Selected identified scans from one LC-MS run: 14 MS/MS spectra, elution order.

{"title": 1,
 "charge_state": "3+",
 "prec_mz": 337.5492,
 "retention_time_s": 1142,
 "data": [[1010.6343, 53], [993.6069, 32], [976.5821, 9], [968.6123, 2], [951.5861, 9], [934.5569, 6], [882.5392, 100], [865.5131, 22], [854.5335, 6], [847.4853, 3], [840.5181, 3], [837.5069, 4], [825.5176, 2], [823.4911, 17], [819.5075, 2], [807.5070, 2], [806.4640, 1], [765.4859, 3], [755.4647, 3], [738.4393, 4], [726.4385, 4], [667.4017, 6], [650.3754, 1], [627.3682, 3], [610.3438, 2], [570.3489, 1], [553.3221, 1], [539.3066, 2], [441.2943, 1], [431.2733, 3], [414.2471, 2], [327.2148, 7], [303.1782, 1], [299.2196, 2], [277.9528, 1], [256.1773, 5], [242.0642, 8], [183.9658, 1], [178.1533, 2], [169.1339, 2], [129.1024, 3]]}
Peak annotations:
y4 431.2733
y7 755.4647
y8 854.5335
b2 256.1773
b3 327.2148
b7 807.5070
y1-H2O 129.1024
y4-NH3 414.2471
y5-NH3 570.3489
y6-NH3 667.4017
y7-NH3 738.4393
y8-NH3 837.5069
a3 299.2196
precursor 1010.6343
Assignment: RVAPRARGK
Match confidence: fairly high

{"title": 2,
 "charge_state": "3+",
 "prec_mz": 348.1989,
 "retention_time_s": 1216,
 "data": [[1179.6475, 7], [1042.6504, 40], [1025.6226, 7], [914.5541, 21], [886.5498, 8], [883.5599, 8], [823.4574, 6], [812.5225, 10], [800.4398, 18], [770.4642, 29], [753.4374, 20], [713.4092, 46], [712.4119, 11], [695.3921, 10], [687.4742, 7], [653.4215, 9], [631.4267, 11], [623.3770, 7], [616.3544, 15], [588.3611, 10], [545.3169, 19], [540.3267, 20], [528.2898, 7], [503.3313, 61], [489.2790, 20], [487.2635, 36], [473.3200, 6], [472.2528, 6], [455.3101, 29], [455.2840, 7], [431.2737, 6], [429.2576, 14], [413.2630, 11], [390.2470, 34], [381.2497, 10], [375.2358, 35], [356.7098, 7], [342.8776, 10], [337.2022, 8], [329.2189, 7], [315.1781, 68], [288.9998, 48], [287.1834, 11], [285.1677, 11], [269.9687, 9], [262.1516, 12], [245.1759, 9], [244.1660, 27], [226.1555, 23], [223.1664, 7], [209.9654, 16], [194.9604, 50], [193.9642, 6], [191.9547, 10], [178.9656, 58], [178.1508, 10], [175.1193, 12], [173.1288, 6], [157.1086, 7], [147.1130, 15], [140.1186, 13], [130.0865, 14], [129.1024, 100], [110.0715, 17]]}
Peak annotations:
y1 175.1193
y2 262.1516
y4 487.2635
y6 712.4119
y6^2 356.7098
y1-H2O 157.1086
y6-NH3 695.3921
Assignment: KMAPKPQSR
Match confidence: fairly high

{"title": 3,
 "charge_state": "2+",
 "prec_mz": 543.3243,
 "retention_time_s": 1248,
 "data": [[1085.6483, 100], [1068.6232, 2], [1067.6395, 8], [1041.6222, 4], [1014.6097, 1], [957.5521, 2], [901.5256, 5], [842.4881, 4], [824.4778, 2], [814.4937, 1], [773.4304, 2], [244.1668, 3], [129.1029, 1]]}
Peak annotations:
y2 244.1668
y7 773.4304
y8 901.5256
y9 1014.6097
b8 842.4881
y1-H2O 129.1029
b8-H2O 824.4778
a8 814.4937
precursor 1085.6483
Assignment: ALKTRGNTPK
Match confidence: fairly high

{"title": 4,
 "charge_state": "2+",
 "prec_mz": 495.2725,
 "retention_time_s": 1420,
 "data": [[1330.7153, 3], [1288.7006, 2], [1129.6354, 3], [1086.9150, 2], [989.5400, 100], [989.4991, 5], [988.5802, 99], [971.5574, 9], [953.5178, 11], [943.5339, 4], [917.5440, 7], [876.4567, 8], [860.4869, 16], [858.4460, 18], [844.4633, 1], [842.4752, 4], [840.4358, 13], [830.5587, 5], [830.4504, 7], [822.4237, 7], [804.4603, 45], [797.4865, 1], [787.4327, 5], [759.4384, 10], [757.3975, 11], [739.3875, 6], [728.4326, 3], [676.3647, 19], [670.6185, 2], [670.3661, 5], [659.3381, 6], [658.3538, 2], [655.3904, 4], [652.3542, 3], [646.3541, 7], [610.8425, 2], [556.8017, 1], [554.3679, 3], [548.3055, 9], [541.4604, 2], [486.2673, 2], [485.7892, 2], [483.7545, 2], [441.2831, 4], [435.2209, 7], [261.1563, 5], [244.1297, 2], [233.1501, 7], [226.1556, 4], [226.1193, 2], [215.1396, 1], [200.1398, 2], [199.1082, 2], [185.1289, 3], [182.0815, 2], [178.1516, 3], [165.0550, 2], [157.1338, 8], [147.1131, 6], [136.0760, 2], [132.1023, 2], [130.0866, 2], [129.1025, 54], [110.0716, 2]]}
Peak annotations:
y1 132.1023
y2 233.1501
b6 670.3661
b7 757.3975
b8 858.4460
y2-H2O 215.1396
b6-H2O 652.3542
b7-H2O 739.3875
b8-H2O 840.4358
a8 830.4504
precursor-H2O^2 486.2673
precursor 989.5400
Assignment: KRNPSSSTL
Match confidence: fairly high

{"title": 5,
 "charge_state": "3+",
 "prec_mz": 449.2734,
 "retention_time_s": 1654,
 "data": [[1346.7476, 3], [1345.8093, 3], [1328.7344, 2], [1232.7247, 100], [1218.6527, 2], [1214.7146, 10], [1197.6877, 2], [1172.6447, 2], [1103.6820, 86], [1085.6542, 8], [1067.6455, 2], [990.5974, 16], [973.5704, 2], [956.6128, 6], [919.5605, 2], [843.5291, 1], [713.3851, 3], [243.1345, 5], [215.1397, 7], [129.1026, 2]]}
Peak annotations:
y7 919.5605
y8 990.5974
y9 1103.6820
y10 1232.7247
b2 243.1345
y8-NH3 973.5704
y10-H2O 1214.7146
a2 215.1397
precursor 1345.8093
Assignment: IEIAARKKRNF
Match confidence: fairly high

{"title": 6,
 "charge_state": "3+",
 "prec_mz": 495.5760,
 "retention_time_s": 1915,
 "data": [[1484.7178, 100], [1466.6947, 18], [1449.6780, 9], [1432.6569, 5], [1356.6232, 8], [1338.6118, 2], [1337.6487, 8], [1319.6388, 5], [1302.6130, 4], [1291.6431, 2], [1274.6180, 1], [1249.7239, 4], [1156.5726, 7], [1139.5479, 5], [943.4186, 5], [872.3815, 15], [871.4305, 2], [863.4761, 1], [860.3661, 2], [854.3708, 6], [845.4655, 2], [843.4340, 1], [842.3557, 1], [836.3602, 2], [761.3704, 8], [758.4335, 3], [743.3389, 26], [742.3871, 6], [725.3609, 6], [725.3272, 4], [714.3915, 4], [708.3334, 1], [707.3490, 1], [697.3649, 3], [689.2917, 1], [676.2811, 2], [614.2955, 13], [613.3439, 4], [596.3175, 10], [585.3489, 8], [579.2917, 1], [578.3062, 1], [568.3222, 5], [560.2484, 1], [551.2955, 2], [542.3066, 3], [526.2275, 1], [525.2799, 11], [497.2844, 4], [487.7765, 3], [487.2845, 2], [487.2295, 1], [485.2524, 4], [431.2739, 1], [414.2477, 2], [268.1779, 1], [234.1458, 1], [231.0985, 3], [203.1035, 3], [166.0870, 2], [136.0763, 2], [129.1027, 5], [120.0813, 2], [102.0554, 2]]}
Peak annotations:
y1 166.0870
y3 485.2524
y4 614.2955
y5 743.3389
y6 872.3815
y7 943.4186
y10 1356.6232
b3 414.2477
b4 542.3066
b5 613.3439
b6 742.3871
b7 871.4305
b9 1156.5726
b10 1319.6388
y5-H2O 725.3272
y6-H2O 854.3708
y10-H2O 1338.6118
b2-NH3 268.1779
b4-NH3 525.2799
b5-NH3 596.3175
b6-NH3 725.3609
b9-NH3 1139.5479
b10-NH3 1302.6130
a5 585.3489
a6 714.3915
a7 843.4340
a10 1291.6431
precursor 1484.7178
imm. E 102.0554
imm. F 120.0813
imm. Y 136.0763
Assignment: KREQAEEERYF
Match confidence: high

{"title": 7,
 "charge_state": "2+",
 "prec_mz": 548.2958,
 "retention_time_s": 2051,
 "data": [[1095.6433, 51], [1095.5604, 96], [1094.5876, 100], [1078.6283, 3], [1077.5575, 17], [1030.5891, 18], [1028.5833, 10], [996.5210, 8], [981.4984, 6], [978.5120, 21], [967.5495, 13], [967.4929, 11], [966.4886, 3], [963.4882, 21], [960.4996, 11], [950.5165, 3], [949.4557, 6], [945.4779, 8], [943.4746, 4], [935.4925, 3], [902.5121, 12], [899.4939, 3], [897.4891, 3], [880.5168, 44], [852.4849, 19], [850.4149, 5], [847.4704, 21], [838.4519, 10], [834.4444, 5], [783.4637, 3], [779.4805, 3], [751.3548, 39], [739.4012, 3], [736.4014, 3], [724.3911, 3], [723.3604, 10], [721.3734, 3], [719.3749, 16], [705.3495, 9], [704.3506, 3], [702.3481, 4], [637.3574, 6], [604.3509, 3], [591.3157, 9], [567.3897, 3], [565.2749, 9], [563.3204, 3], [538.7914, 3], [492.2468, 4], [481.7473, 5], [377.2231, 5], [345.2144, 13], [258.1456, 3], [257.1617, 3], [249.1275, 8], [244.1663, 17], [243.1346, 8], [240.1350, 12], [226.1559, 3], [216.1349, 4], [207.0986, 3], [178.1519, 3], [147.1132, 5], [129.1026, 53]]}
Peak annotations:
y2 249.1275
y3 377.2231
y5 604.3509
y7 838.4519
y8 967.4929
b2 258.1456
b4 492.2468
b5 591.3157
b6 719.3749
b7 847.4704
b8 978.5120
b2-H2O 240.1350
b6-NH3 702.3481
b8-H2O 960.4996
a5 563.3204
a8 950.5165
Assignment: KEAYVQKMV
Match confidence: high

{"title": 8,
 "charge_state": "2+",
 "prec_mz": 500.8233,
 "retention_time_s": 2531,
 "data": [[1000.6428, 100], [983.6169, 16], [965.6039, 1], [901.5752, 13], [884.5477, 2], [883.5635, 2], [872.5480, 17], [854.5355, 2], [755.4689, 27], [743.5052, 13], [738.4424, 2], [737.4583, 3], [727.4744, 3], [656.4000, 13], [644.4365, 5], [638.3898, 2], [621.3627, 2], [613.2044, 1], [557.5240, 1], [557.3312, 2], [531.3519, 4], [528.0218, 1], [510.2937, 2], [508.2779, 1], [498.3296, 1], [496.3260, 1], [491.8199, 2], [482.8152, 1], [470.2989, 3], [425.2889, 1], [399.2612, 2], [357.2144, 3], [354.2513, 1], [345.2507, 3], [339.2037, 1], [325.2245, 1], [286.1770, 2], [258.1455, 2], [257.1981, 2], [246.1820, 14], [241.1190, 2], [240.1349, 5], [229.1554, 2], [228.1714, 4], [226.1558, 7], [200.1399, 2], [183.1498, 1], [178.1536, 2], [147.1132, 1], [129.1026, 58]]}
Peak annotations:
y2 246.1820
y3 345.2507
y5 531.3519
y6 644.4365
y7 743.5052
y8 872.5480
b2 258.1455
b3 357.2144
b4 470.2989
b5 557.3312
b6 656.4000
b7 755.4689
b8 883.5635
y2-H2O 228.1714
y2-NH3 229.1554
y8-H2O 854.5355
b2-H2O 240.1349
b2-NH3 241.1190
b3-H2O 339.2037
b6-H2O 638.3898
b7-H2O 737.4583
b7-NH3 738.4424
a7 727.4744
precursor-H2O^2 491.8199
precursor 1000.6428
internal SVV 286.1770
internal VISV 399.2612
Assignment: KEVISVVKV
Match confidence: high

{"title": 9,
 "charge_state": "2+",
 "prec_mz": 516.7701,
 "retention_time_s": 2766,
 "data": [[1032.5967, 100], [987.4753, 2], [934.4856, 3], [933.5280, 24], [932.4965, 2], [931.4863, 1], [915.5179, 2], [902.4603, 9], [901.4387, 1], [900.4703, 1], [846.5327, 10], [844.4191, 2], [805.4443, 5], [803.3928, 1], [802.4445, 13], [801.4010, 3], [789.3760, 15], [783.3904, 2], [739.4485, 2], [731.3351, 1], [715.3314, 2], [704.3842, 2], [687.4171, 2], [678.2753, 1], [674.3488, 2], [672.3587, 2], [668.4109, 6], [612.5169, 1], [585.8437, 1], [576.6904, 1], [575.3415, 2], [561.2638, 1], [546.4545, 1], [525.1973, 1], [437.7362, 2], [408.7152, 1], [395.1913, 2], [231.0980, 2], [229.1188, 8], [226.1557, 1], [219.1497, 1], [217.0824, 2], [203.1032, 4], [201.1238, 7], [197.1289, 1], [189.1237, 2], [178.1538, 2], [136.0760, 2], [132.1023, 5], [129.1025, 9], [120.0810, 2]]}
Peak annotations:
y1 132.1023
y2 189.1237
y6 687.4171
y7 802.4445
y8 931.4863
b2 231.0980
b6 731.3351
b7 844.4191
b8 901.4387
a2 203.1032
Assignment: TEDTRQLGL
Match confidence: fairly high

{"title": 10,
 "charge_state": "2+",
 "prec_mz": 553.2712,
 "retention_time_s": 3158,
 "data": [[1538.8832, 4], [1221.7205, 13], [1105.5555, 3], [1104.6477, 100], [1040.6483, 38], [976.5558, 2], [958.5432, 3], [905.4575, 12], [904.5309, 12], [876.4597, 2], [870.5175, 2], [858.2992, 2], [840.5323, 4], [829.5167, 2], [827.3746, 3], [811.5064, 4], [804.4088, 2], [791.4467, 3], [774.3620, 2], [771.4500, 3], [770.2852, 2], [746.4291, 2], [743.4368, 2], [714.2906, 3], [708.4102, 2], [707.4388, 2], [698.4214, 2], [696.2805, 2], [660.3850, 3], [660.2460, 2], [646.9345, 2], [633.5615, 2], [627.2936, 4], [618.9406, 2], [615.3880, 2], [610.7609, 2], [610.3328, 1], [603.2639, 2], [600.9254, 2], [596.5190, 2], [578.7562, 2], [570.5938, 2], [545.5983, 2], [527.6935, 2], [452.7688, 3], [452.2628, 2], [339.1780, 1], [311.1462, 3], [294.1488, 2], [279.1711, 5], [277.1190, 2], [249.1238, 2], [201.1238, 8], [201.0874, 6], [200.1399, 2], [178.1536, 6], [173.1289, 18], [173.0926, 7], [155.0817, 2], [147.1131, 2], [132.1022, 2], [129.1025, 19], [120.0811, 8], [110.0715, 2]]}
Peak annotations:
y1 132.1022
y2 279.1711
y6 804.4088
y7 905.4575
b2 201.0874
b6 714.2906
b7 827.3746
b6-H2O 696.2805
a2 173.0926
imm. H 110.0715
imm. F 120.0811
Assignment: AETM[Oxidation]QHIFL
Match confidence: fairly high
Probably mixed in: SLLERVLM[Oxidation]K (2+), giving y1 147.1131, b2 201.1238, y2 294.1488, b6 698.4214, y6 791.4467, b7 811.5064, y7 904.5309, b8 958.5432

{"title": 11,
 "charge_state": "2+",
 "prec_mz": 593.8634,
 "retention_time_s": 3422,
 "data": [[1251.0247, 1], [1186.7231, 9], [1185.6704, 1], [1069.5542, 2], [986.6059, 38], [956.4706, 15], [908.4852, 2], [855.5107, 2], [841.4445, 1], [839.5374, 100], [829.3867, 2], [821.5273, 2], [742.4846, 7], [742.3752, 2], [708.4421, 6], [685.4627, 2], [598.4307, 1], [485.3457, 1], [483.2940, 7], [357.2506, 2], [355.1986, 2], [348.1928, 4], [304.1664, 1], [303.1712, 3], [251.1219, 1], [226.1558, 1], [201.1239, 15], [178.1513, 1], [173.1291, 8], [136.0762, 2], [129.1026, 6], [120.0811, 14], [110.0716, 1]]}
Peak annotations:
y3 357.2506
y4 485.3457
y5 598.4307
y6 685.4627
y7 742.4846
y8 839.5374
y9 986.6059
b2 201.1239
b3 348.1928
y8-H2O 821.5273
a2 173.1291
precursor 1186.7231
internal KP 226.1558
internal PGSL 355.1986
internal PGSLK 483.2940
imm. F 120.0811
Assignment: SLFPGSLKPKL
Match confidence: high

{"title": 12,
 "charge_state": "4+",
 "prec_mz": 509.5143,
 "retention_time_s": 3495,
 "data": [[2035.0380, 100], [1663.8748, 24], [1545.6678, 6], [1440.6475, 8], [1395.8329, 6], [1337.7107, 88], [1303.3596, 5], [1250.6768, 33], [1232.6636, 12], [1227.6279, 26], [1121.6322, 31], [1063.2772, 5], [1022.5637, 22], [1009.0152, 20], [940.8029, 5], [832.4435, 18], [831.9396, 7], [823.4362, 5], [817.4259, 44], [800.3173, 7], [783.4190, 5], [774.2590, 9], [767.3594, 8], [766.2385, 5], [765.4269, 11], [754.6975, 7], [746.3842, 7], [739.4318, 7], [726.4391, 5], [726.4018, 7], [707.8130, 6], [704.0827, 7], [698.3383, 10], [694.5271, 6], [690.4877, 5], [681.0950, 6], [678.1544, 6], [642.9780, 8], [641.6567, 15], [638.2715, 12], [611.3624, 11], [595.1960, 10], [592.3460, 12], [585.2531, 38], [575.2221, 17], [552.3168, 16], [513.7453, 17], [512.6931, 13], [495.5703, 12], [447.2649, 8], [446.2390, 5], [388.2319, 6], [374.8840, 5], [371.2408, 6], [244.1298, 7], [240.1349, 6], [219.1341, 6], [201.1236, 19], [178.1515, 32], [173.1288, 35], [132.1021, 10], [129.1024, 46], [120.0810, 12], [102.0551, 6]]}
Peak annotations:
y1 132.1021
y6 765.4269
y7^2 447.2649
y8 1022.5637
y9 1121.6322
y10 1250.6768
y11 1337.7107
y13^2 783.4190
y14^2 831.9396
b5 585.2531
b6 698.3383
y9-H2O^2 552.3168
y10-H2O 1232.6636
b7-H2O 767.3594
a1 102.0551
precursor 2035.0380
imm. F 120.0810
Assignment: [Acetyl]-SDKPDLSEVEKFDRSKL
Match confidence: high

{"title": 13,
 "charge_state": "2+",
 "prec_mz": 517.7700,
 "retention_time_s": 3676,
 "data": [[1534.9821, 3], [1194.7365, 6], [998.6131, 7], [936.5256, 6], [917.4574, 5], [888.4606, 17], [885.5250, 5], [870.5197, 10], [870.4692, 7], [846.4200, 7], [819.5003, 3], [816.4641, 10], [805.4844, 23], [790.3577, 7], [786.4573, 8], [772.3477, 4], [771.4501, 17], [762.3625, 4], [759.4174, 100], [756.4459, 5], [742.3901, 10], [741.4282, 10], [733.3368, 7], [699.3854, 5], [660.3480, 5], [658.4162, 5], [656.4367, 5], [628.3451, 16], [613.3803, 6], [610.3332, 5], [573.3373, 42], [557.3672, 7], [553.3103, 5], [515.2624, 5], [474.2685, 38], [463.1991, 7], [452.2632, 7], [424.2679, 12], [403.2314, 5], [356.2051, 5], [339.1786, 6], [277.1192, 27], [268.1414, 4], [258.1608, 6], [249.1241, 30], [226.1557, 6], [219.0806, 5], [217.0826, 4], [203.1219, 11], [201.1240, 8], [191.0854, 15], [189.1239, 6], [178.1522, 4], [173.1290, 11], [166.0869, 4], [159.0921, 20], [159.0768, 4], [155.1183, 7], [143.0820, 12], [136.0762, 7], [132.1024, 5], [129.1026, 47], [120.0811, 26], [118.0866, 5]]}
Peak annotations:
y1 118.0866
y2 189.1239
y7 816.4641
b2 219.0806
b6 733.3368
b7 846.4200
b8 917.4574
a2 191.0854
imm. W 159.0921
Assignment: SMAEKWIAV
Match confidence: fairly high

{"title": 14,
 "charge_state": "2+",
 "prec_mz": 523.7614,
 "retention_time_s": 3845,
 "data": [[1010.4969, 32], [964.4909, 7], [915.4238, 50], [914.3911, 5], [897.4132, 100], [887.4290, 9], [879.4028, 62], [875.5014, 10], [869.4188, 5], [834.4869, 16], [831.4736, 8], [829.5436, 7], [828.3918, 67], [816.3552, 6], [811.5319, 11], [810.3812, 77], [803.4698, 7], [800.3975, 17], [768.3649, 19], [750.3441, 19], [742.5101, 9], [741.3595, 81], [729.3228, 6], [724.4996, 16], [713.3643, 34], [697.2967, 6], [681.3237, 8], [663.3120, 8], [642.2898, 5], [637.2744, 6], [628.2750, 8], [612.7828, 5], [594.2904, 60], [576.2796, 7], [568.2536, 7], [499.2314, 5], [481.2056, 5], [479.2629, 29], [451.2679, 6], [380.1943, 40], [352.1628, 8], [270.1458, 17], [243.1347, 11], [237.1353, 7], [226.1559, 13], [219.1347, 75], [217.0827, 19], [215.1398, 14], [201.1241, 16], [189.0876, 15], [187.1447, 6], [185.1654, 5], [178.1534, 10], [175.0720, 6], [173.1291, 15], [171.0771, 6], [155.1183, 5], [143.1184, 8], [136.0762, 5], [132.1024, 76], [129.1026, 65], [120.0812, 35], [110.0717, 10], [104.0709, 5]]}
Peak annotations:
y1 132.1024
y2 219.1347
b2 243.1347
b3 380.1943
b4 479.2629
b5 594.2904
b6 741.3595
b7 828.3918
b8 915.4238
y2-H2O 201.1241
b5-H2O 576.2796
b7-H2O 810.3812
b8-H2O 897.4132
a2 215.1398
a4 451.2679
a6 713.3643
a7 800.3975
a8 887.4290
internal SS 175.0720
internal HV 237.1353
internal HVD 352.1628
internal EHVD 481.2056
internal HVDF 499.2314
imm. H 110.0717
imm. F 120.0812
Assignment: LEHVDFSSL
Match confidence: high

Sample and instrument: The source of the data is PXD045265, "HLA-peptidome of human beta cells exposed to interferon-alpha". The biological source of the sample is Homo sapiens. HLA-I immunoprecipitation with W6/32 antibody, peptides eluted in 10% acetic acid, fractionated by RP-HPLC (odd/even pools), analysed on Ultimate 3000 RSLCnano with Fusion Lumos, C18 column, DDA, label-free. Experimental condition: strain: ECN90 beta-cell line; material: pancreatic beta cells; treatment: interferon-alpha; fraction: odd HPLC fractions pool. The peptides went into the measurement without being digested by a protease.